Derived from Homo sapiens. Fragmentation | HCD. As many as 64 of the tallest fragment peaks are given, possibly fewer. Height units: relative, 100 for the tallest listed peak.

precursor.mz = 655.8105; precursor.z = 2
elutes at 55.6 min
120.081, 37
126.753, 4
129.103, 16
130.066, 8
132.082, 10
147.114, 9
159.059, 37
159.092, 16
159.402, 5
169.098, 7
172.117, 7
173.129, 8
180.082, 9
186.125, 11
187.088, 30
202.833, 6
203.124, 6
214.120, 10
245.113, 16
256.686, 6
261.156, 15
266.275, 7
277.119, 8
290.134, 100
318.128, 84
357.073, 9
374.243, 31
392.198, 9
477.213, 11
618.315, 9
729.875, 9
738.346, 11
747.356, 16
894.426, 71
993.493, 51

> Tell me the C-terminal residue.
K, lysine.

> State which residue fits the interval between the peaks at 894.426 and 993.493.
That is a gap of 99.067, so it matches valine (V) (residue mass 99.068).

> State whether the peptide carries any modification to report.
Nope.

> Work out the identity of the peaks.
120.081: imm F
129.103: y1-H2O
147.114: y1
159.092: imm W
186.125: y2-H2O
261.156: y3
277.119: internal-FE
290.134: a2
318.128: b2
374.243: y4
618.315: y6
747.356: y7
894.426: y8
993.493: y9

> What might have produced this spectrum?
MWVFEEDIGGK
How sure: confident

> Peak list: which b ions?
b2.